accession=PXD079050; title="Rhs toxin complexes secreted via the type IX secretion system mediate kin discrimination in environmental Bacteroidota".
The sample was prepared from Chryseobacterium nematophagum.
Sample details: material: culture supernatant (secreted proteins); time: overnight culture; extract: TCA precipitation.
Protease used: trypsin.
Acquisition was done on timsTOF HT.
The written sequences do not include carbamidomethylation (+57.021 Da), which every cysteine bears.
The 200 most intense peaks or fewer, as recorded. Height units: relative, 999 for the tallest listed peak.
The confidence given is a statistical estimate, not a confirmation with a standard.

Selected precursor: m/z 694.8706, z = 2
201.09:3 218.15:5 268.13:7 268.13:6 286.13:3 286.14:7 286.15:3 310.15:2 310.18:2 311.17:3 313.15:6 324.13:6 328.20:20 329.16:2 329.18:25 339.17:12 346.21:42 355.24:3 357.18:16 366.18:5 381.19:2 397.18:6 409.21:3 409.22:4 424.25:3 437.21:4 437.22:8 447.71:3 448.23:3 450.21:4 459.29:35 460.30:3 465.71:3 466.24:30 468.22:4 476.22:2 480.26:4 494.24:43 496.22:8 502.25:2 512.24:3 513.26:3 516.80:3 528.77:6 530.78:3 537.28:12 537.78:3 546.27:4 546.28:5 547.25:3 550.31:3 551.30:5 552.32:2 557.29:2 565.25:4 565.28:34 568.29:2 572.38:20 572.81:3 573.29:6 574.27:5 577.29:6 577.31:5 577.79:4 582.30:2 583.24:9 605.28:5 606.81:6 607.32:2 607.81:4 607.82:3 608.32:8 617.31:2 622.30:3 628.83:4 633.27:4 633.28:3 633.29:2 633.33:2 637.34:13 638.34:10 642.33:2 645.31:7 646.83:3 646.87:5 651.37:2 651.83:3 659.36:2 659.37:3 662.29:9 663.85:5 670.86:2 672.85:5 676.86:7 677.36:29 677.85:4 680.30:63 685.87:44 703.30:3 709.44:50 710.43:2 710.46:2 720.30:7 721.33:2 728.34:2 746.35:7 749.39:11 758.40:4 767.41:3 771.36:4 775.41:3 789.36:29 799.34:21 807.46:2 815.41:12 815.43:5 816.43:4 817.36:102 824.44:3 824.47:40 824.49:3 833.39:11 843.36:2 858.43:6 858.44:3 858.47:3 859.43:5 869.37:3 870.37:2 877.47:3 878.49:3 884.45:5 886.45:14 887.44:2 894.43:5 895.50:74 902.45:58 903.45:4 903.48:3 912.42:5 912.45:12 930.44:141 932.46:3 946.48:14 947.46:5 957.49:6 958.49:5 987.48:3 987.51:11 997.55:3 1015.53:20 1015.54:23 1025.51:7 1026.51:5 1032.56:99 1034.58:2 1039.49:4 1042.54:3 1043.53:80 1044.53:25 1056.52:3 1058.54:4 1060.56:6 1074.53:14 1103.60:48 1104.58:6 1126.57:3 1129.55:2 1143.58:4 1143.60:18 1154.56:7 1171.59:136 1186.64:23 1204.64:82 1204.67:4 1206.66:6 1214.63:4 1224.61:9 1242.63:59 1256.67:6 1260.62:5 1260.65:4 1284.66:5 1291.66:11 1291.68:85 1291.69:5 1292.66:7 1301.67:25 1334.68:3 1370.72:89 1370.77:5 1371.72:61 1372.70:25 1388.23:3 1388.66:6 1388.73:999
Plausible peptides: {"PSTAHADHLIQAK": "almost certain, 99%"}
PTMs: none
Chemical formula: C60H97N19O19
Matched intensity: 76%
Backbone bonds with an ion: 12 of 12
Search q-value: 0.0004
Peptide ends: one end was not made by the enzyme
Order not fixed by the main ion series: none
Fragment assignments: 218.15 -> y2; 268.13 -> b3-H2O; 286.14 -> b3; 328.20 -> y3-H2O; 329.18 -> y3-NH3; 339.17 -> b4-H2O; 346.21 -> y3; 355.24 -> internal-LIQ; 357.18 -> b4; 366.18 -> internal-DHL; 381.19 -> internal-TAHA; 397.18 -> internal-STAH; 437.22 -> internal-ADHL; 459.29 -> y4; 466.24 -> a5; 476.22 -> b5-H2O; 494.24 -> b5; 513.26 -> b10-H2O 2+; 537.28 -> a6; 565.28 -> b6; 572.38 -> y5; 577.29 -> b11-H2O 2+; 577.79 -> b11-NH3 2+; 637.34 -> y12-H2O 2+; 662.29 -> b7-H2O; 680.30 -> b7; 685.87 -> precursor-H2O 2+; 709.44 -> y6; 789.36 -> a8; 799.34 -> b8-H2O; 817.36 -> b8; 824.47 -> y7; 895.50 -> y8; 902.45 -> a9; 903.45 -> a9 13C; 930.44 -> b9; 1015.53 -> y9-NH3; 1025.51 -> b10-H2O; 1026.51 -> b10-H2O 13C; 1032.56 -> y9; 1043.53 -> b10; 1044.53 -> b10 13C; 1103.60 -> y10; 1143.60 -> a11; 1154.56 -> b11-NH3; 1171.59 -> b11; 1186.64 -> y11-H2O; 1204.64 -> y11; 1214.63 -> a12; 1224.61 -> b12-H2O; 1242.63 -> b12; 1291.68 -> y12; 1388.73 -> precursor